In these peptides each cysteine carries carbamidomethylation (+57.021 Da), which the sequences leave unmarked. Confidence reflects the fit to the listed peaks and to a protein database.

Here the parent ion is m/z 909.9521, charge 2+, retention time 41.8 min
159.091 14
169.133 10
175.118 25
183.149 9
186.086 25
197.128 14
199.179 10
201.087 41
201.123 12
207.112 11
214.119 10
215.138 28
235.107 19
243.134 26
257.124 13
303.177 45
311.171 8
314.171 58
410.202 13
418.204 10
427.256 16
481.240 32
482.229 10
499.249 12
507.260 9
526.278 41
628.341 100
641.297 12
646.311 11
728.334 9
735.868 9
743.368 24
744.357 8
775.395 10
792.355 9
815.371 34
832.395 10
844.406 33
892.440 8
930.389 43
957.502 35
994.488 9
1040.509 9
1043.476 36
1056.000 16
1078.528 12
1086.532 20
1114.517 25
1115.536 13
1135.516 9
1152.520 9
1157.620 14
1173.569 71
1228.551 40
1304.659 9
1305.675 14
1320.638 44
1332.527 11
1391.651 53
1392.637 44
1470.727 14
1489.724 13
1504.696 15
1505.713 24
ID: ELANAFSELTDPLDQR (probable)
Intensity explained: 50%
Bonds covered: 12 of 15
Neutral mass: 1817.890 Da
Labelled peaks: 628.341 = y5; 1173.569 = y10; 314.171 = b3; 303.177 = y2; 1320.638 = y11; 957.502 = y8; 844.406 = y7; 481.240 = b5-H2O; 215.138 = a2; 243.134 = b2; 175.118 = y1; 186.086 = int AN; 743.368 = y6; 1505.713 = y13; 1086.532 = y9; 235.107 = int FS; 257.124 = int ANA; 410.202 = b4-H2O; 499.249 = b5; 646.311 = b6; 207.112 = int FS-CO; 418.204 = y3; 482.229 = b5-NH3; 744.357 = y13-H2O^2+

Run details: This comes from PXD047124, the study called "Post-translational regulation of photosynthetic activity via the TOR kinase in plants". Source species: Nicotiana benthamiana. Recorded for this sample: material: leaf; treatment: biotin labelling; time: 2 h; extract: streptavidin enrichment of biotinylated proteins. Proteins were cut into peptides with trypsin. Spectra were acquired by HCD fragmentation; the instrument was Q Exactive.